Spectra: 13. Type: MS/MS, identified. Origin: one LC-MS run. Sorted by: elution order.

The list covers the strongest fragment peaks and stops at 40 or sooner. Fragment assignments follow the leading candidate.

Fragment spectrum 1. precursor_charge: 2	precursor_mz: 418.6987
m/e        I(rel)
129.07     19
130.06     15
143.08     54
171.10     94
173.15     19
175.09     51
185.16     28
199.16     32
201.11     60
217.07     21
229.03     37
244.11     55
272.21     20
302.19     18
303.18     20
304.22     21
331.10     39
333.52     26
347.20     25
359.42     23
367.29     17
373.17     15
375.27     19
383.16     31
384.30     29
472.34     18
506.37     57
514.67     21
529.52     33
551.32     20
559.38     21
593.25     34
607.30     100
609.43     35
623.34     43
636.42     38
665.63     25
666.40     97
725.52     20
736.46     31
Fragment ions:
* 129.07 = y1-H2O
* 143.08 = a2
* 171.10 = b2
* 244.11 = y2
* 303.18 = a3
* 331.10 = b3
* 375.27 = y3
* 506.37 = y4
* 593.25 = b5
* 666.40 = y5
Proposed peptide: GLC[Carbamidomethyl]MMPK - 0.98
Modified residues: carbamidomethylation on C3; Elemental formula: C34H61N9O9S3; Calculated monoisotopic mass: 835.3754 Da; Explained intensity: 35%; Order taken from the database: G1-L2, P6-K7

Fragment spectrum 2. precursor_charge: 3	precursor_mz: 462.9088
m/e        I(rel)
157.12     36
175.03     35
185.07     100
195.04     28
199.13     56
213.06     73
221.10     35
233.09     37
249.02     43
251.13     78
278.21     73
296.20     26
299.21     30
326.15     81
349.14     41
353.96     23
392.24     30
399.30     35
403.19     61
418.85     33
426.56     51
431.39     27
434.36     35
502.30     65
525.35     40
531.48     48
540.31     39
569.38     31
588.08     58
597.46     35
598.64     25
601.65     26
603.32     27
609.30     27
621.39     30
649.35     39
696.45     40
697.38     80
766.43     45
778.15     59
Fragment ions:
* 185.07 = a2
* 195.04 = b2-H2O or y3²⁺
* 213.06 = b2
* 326.15 = b3
* 502.30 = y4
* 531.48 = y9²⁺
* 588.08 = y10²⁺
* 603.32 = y5
* 766.43 = y6
Proposed peptide: DPLSAHYTINQK - 0.99
Modified residues: none; Elemental formula: C61H95N17O20; Calculated monoisotopic mass: 1385.6939 Da; Explained intensity: 29%; Order taken from the database: D1-P2, S4-H6, I9-K12

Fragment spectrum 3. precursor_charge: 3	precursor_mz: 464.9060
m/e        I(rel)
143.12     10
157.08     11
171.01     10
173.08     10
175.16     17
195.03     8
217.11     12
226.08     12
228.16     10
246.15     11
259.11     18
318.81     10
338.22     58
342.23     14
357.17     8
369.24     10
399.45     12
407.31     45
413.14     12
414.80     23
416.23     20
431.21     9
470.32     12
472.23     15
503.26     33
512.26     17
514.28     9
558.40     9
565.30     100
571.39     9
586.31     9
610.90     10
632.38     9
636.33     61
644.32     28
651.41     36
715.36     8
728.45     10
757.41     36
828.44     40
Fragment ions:
* 173.08 = b2
* 175.16 = y1
* 318.81 = y5²⁺
* 338.22 = y2
* 414.80 = b8²⁺
* 416.23 = b4
* 565.30 = y4
* 610.90 = y10²⁺
* 636.33 = y5
* 644.32 = b6
* 757.41 = b7
* 828.44 = b8
Proposed peptide: GDDKPMIAVQYR - 0.99
Modified residues: none; Elemental formula: C60H97N17O19S; Calculated monoisotopic mass: 1391.6867 Da; Explained intensity: 52%; Order taken from the database: G1-D2, D3-K4, P5-M6, V9-Q10

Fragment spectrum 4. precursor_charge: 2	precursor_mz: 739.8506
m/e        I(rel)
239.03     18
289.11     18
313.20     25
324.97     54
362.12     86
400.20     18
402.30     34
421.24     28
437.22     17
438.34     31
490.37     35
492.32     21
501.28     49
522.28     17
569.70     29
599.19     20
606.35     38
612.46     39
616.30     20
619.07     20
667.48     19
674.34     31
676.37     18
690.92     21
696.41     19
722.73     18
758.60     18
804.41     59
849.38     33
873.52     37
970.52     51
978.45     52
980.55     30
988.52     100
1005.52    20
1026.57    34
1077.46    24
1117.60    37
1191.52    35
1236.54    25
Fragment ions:
* 289.11 = y2
* 362.12 = b3
* 402.30 = y3
* 437.22 = y7²⁺
* 501.28 = y4
* 606.35 = b5
* 619.07 = y10-H2O²⁺
* 849.38 = b7
* 873.52 = y7
* 978.45 = b8
* 988.52 = y8
* 1077.46 = b9
* 1117.60 = y9
* 1236.54 = y10-H2O
Proposed peptide: [Gln->pyro-Glu]-QIHEDENEVINR - 0.99
Modified residues: cyclisation to pyroglutamate on the N-terminus; Elemental formula: C61H95N19O24; Calculated monoisotopic mass: 1477.6797 Da; Explained intensity: 44%; Species: Leishmania donovani; Order taken from the database: Q1-H3, E6-N7, N11-R12

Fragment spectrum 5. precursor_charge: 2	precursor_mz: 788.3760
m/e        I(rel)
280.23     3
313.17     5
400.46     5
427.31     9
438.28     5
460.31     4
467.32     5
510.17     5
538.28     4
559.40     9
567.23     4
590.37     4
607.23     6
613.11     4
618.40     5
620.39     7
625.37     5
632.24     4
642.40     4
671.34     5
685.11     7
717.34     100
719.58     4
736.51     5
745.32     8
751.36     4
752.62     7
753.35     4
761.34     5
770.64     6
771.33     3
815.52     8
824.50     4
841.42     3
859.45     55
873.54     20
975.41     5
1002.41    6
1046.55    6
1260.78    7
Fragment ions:
* 427.31 = b4-H2O
* 460.31 = y4
* 620.39 = y5
* 717.34 = y6
* 841.42 = b8-H2O
* 859.45 = b8
* 873.54 = y8
Proposed peptide: LDSEEEGVPC[Carbamidomethyl]TAIR - 0.90
Modified residues: carbamidomethylation on C10; Elemental formula: C64H106N18O26S; Calculated monoisotopic mass: 1574.7246 Da; Explained intensity: 54%; Species: Leishmania donovani; Order taken from the database: L1-E6, G7-V8, T11-R14

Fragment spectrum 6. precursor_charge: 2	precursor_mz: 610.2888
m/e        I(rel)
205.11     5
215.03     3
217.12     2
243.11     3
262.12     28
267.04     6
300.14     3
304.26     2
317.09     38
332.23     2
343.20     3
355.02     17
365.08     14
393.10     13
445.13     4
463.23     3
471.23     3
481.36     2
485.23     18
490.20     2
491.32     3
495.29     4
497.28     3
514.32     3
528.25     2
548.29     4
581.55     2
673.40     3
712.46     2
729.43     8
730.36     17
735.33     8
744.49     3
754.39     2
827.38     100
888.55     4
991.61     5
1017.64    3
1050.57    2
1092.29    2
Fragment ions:
* 205.11 = b2
* 262.12 = b3
* 365.08 = a4
* 393.10 = b4
* 485.23 = y5
* 490.20 = b5
* 673.40 = y7
* 730.36 = y8
* 735.33 = b8
* 827.38 = y9
Proposed peptide: FGGMPGGMPGGVR - 0.90
Modified residues: none; Elemental formula: C52H82N16O14S2; Calculated monoisotopic mass: 1218.5638 Da; Explained intensity: 60%; Species: Leishmania donovani; Order taken from the database: F1-G2, G7-M8, P9-R13

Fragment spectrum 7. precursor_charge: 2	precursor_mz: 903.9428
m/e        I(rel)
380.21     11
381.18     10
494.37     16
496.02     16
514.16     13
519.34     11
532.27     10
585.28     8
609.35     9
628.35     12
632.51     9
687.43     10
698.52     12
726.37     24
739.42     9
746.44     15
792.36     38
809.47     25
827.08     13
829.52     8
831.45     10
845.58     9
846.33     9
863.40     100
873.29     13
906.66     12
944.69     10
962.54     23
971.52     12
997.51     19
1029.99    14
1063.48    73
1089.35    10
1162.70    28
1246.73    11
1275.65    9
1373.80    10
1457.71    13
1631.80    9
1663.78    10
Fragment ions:
* 514.16 = b5-H2O
* 532.27 = b5
* 628.35 = b6-NH3
* 632.51 = y6
* 726.37 = b7-H2O
* 739.42 = y14²⁺
* 792.36 = y7
* 845.58 = b8
* 846.33 = y8-NH3
* 863.40 = y8
* 962.54 = y9
* 997.51 = b10-H2O
* 1063.48 = y10
* 1162.70 = y11
* 1275.65 = y12
Proposed peptide: ELSSDIVTVAC[Carbamidomethyl]NTNGAR - 0.99
Modified residues: carbamidomethylation on C11; Elemental formula: C72H123N23O29S; Calculated monoisotopic mass: 1805.8578 Da; Explained intensity: 56%; Order taken from the database: E1-S3, S4-D5, N12-R17

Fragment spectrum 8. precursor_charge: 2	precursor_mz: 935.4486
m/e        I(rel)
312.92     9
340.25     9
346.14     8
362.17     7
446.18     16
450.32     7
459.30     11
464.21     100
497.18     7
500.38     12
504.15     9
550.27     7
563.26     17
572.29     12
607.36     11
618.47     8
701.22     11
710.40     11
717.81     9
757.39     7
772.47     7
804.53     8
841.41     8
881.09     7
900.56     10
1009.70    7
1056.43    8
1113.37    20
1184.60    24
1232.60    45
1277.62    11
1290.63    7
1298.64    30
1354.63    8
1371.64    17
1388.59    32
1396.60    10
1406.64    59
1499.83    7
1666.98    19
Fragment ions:
* 446.18 = y4-H2O
* 464.21 = y4
* 563.26 = y5
* 572.29 = b6
* 757.39 = b8
* 1056.43 = y9
* 1113.37 = y10
* 1184.60 = y11
* 1290.63 = b13-NH3
* 1298.64 = y12
* 1388.59 = b14-H2O
* 1406.64 = b14
* 1666.98 = b16
Proposed peptide: VNGTTVNAGDC[Carbamidomethyl]FAVPYGK - 0.90
Modified residues: carbamidomethylation on C11; Elemental formula: C81H124N22O27S; Calculated monoisotopic mass: 1868.8727 Da; Explained intensity: 56%; Species: Leishmania donovani; Order taken from the database: V1-V6, D10-A13, P15-Y16, G17-K18

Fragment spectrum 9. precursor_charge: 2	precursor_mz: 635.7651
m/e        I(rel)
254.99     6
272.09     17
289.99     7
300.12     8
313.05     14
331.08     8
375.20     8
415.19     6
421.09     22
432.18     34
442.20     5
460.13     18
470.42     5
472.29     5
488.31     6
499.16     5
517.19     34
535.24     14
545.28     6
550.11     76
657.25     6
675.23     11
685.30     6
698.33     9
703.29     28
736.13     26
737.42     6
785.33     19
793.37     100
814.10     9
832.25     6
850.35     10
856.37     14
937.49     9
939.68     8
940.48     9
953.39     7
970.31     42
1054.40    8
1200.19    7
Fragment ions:
* 272.09 = y2-H2O
* 289.99 = y2
* 313.05 = b4-H2O
* 331.08 = b4
* 421.09 = y3
* 460.13 = b5-H2O
* 499.16 = y8²⁺
* 517.19 = b6-H2O
* 535.24 = b6
* 550.11 = y4
* 703.29 = b7-H2O
* 736.13 = y5
* 793.37 = y6
* 832.25 = b8-H2O
* 850.35 = b8
* 940.48 = y7
* 953.39 = a9
* 1054.40 = y9
Proposed peptide: ESGGFGWEMDR - 0.99
Modified residues: none; Elemental formula: C54H75N15O19S; Calculated monoisotopic mass: 1269.5084 Da; Explained intensity: 64%; Order taken from the database: E1-S2, D10-R11

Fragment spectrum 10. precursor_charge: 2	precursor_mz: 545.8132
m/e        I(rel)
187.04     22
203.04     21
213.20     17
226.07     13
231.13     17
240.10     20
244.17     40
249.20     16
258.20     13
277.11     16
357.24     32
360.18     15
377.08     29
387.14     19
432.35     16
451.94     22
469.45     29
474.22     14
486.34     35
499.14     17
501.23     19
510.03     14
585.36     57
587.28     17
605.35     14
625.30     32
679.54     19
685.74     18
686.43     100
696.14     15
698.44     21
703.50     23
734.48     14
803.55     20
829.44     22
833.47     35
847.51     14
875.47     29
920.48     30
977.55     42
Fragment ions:
* 226.07 = y2-H2O
* 240.10 = b3-H2O
* 244.17 = y2
* 258.20 = b3
* 357.24 = y3
* 387.14 = b4-H2O
* 451.94 = y8-H2O²⁺
* 486.34 = y4
* 585.36 = y5
* 587.28 = b6-H2O
* 605.35 = b6
* 686.43 = y6
* 734.48 = b7
* 829.44 = b8-H2O
* 833.47 = y7
* 847.51 = b8
* 920.48 = y8
* 977.55 = y9
Proposed peptide: LGSFTVELPK - 0.99
Modified residues: none; Elemental formula: C51H83N11O15; Calculated monoisotopic mass: 1089.6070 Da; Explained intensity: 55%; Species: Leishmania donovani; Order taken from the database: P9-K10

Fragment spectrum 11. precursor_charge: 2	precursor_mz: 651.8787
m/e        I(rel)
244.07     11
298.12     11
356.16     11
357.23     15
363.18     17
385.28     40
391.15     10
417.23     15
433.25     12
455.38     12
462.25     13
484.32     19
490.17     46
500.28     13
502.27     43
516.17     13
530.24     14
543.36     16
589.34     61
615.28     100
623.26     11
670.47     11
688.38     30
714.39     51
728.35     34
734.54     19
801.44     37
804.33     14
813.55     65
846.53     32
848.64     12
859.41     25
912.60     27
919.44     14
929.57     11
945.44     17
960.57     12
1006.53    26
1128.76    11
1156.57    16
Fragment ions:
* 244.07 = b3
* 356.16 = y3-H2O
* 357.23 = y3-NH3
* 363.18 = a4
* 391.15 = b4
* 462.25 = a5
* 484.32 = y4-H2O
* 490.17 = b5
* 502.27 = y4
* 530.24 = y9²⁺
* 589.34 = b6
* 615.28 = y5
* 688.38 = b7
* 714.39 = y6
* 801.44 = b8
* 813.55 = y7
* 912.60 = y8
* 929.57 = b9
* 1156.57 = b11
Proposed peptide: AGDFVVVLQQVK - 0.99
Modified residues: none; Elemental formula: C60H99N15O17; Calculated monoisotopic mass: 1301.7343 Da; Explained intensity: 62%; Order taken from the database: A1-D3, Q10-V11

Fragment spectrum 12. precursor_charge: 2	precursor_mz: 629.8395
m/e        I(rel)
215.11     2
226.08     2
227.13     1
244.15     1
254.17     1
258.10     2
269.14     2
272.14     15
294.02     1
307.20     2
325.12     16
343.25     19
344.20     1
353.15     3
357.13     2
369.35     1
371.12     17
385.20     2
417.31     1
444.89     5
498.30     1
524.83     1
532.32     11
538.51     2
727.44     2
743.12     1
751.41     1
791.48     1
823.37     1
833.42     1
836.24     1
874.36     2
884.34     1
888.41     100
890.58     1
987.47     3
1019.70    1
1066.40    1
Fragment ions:
* 272.14 = b3 or y2
* 343.25 = a4
* 353.15 = b4-H2O
* 371.12 = b4
* 385.20 = y3
* 444.89 = y7²⁺
* 532.32 = y4
* 727.44 = b7
* 874.36 = b8
* 888.41 = y7
Proposed peptide: VDGVPC[Carbamidomethyl]VFLPR - 0.99
Modified residues: carbamidomethylation on C6; Elemental formula: C57H91N15O15S; Calculated monoisotopic mass: 1257.6540 Da; Explained intensity: 76%; Order taken from the database: V1-V4, P5-V7, L9-R11

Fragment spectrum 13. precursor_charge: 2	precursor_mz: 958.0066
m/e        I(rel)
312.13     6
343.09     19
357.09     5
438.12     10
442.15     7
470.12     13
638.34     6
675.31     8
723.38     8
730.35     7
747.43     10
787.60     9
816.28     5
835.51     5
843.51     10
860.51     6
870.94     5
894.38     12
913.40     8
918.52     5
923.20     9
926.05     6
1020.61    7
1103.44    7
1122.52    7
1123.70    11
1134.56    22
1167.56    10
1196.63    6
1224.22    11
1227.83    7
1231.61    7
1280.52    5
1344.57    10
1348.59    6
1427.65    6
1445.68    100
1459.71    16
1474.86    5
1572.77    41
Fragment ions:
* 343.09 = y3
* 442.15 = a5
* 470.12 = b5
* 675.31 = y11²⁺
* 723.38 = y12²⁺
* 730.35 = y6-NH3
* 747.43 = y6
* 787.60 = y14²⁺
* 843.51 = y7-NH3
* 860.51 = y7
* 1020.61 = y8
* 1134.56 = y9
* 1348.59 = y11
* 1427.65 = y12-H2O
* 1445.68 = y12
* 1459.71 = b13
* 1572.77 = b14
Proposed peptide: DIIGAPDVNC[Carbamidomethyl]LYQIPVK - 0.99
Modified residues: carbamidomethylation on C10; Elemental formula: C86H139N21O26S; Calculated monoisotopic mass: 1913.9921 Da; Explained intensity: 63%; Order taken from the database: D1-I3, G4-A5, D7-V8, Y12-Q13, P15-K17

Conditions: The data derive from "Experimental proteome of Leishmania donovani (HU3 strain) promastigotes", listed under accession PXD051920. Sample from Leishmania donovani. Deep proteome profiling of Leishmania donovani HU3 promastigotes used for proteogenomic re-annotation of the genome, including new protein-coding genes, N-terminal extensions and post-translational modifications. A single cultured sample was digested by different procedures (S-Trap or in-gel, trypsin or chymotrypsin) and analysed by LC-MS/MS; there are no experimental groups. Mid-log promastigotes lysed in SDS/urea buffer; S-Trap trypsin digestion or short-run SDS-PAGE in-gel digestion with trypsin or chymotrypsin; C18 desalting; nanoLC (180 min gradient, C18) on LTQ-Orbitrap Velos Pro, top-20 DDA with dynamic exclusion. Sample details: strain: HU3; material: promastigote cells; time: mid-logarithmic growth phase; medium: RPMI with 10% fetal bovine serum and hemin. For digestion, trypsin was used. Analysis was carried out on LTQ Orbitrap Velos. Fragment tolerance: 0.5 m/z.